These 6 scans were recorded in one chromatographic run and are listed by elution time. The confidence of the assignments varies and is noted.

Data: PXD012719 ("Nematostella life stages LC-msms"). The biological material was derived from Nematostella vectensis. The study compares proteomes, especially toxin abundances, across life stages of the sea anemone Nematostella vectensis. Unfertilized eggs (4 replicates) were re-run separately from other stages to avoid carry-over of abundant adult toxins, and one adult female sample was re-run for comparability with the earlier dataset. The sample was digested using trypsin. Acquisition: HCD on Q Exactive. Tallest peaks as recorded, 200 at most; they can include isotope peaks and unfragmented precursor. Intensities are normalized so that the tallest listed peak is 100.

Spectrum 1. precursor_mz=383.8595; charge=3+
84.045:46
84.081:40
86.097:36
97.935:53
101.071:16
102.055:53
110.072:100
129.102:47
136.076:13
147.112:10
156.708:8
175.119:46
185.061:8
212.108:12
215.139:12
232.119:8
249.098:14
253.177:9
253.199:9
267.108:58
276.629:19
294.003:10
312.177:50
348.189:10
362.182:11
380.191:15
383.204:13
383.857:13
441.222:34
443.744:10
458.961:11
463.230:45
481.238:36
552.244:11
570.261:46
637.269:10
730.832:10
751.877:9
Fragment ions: 175.119 is y1 +R, 312.177 is y2 +H, 441.222 is y3 +E, 570.261 is y4 +E, 267.108 is b2 +HE, 380.191 is b3 +L, 481.238 is b4 +T, 212.108 is y3-H2O 2+, 552.244 is y4-H2O, 276.629 is y4-H2O 2+, 249.098 is b2-H2O, 362.182 is b3-H2O, 463.230 is b4-H2O, 232.119 is b4-H2O 2+, 383.857 is parent 3+, 215.139 is int(LT), 84.045 is imm(E-H2O), 86.097 is imm(L/I), 102.055 is imm(E), 110.072 is imm(H)
Likeliest peptide: HELTVEEHR
How sure: very strong
Modified residues: none
Backbone bonds with an ion: 7 of 8
Organism: Nematostella vectensis

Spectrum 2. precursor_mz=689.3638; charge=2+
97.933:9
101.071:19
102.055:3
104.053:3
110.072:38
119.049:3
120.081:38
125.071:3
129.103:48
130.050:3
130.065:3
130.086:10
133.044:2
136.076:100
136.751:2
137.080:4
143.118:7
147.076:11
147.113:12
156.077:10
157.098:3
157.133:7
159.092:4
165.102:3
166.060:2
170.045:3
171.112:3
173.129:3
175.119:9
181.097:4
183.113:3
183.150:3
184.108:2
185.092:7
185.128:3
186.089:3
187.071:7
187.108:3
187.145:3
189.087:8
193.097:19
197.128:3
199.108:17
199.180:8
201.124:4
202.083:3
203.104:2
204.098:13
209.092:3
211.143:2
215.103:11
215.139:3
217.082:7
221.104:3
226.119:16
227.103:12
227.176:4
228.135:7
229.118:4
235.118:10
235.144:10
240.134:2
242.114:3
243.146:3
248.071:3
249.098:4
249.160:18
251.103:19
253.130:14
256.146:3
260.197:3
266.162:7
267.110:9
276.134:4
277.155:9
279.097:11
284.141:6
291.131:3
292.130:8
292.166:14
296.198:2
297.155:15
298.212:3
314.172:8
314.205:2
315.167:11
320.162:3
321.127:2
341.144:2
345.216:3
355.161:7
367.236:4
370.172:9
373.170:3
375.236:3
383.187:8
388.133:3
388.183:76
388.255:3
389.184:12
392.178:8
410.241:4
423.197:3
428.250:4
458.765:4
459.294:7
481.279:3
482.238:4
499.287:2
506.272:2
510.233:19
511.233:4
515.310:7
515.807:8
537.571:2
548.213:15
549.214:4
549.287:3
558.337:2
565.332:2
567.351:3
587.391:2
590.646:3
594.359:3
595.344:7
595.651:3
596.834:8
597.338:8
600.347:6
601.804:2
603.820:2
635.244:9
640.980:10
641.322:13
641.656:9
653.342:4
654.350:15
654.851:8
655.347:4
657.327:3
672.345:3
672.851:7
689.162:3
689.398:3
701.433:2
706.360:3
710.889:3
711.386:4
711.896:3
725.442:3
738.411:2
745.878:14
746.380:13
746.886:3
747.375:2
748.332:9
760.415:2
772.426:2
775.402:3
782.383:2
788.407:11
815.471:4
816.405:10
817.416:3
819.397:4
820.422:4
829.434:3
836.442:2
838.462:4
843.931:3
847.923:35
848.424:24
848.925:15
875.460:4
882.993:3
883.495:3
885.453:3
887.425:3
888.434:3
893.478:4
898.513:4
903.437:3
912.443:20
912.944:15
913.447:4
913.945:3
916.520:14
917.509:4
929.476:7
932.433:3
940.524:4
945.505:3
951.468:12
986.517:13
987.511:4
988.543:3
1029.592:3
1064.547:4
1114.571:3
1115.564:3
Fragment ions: 175.119 is y1 +R, 375.236 is y3 +LS, 600.347 is y5 +PQ, 788.407 is y7 +GM, 951.468 is y8 +Y, 1064.547 is y9 +L, 215.103 is b2 +DV, 314.172 is b3 +V, 187.108 is a2, 101.071 is imm(Q), 104.053 is imm(M), 136.076 is imm(Y), 137.080 is imm(Y) isotope
Likeliest peptide: DVVLYGMPQLSR
How sure: weak

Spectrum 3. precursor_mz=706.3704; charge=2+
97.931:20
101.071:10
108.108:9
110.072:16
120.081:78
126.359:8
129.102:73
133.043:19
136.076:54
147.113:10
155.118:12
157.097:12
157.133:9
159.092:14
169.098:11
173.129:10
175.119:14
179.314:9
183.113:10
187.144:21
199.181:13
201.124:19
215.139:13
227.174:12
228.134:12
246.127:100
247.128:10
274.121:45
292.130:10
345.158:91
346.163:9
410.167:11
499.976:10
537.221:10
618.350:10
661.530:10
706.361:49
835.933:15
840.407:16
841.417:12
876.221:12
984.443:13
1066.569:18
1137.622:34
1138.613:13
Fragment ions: none
Likeliest peptide: unidentified

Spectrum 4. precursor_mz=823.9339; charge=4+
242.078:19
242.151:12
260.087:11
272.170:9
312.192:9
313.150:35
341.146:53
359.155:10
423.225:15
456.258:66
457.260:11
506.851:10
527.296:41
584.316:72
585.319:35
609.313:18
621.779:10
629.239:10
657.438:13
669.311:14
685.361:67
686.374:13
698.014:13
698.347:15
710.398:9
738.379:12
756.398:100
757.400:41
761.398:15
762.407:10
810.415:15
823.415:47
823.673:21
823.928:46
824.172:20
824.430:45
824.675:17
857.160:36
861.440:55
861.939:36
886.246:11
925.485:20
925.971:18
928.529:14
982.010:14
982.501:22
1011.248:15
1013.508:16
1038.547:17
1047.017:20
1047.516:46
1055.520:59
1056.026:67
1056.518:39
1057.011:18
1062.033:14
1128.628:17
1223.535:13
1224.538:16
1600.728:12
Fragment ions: 657.438 is y6, 1128.628 is y11, 761.398 is y14 2+ +YTE, 861.440 is y16 2+ +AE, 925.485 is y17 2+ +Q, 982.010 is y18 2+ +L, 1038.547 is y19 2+ +L, 1047.516 is b9, 609.313 is b11 2+ +LG, 527.296 is y10-H2O 2+, 823.928 is parent 4+, 242.151 is int(ALG), 824.172 is parent 4+ isotope, 824.430 is parent 4+ 2nd isotope, 824.675 is parent 4+ 3rd isotope, 861.939 is y16 2+ isotope
Likeliest peptide: VVGNKWEAYLGLLQAEYTEGDALDALGLKR
How sure: strong
Modified residues: none
Backbone bonds with an ion: 8 of 29
Organism: Nematostella vectensis

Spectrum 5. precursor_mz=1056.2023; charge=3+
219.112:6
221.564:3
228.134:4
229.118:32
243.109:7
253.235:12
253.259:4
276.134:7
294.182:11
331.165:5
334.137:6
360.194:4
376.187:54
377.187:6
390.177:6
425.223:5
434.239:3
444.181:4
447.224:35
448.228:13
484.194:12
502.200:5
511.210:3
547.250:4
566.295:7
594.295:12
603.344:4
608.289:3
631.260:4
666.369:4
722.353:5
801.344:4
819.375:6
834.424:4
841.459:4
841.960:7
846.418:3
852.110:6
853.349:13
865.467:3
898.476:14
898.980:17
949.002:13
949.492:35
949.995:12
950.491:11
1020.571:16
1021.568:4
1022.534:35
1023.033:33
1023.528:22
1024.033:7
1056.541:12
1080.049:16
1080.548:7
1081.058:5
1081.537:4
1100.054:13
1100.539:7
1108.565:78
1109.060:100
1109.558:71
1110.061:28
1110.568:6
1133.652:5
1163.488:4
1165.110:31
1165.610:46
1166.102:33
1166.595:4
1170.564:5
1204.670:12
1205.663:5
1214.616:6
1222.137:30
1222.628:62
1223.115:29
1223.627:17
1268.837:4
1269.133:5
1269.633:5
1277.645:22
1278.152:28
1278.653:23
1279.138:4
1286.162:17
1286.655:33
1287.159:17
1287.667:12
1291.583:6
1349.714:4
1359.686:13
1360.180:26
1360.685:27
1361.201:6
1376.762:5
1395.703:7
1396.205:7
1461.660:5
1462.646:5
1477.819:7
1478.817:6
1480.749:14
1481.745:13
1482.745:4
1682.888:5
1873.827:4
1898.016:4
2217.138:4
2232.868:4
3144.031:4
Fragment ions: none
Likeliest peptide: unknown

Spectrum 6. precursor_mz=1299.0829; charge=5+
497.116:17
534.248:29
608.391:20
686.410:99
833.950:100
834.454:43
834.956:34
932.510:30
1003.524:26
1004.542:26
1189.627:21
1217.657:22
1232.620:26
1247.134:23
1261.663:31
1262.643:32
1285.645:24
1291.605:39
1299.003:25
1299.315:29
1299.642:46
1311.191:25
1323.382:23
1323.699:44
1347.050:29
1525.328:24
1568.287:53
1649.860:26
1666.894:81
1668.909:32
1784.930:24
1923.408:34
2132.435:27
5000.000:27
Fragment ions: none
Likeliest peptide: no confident match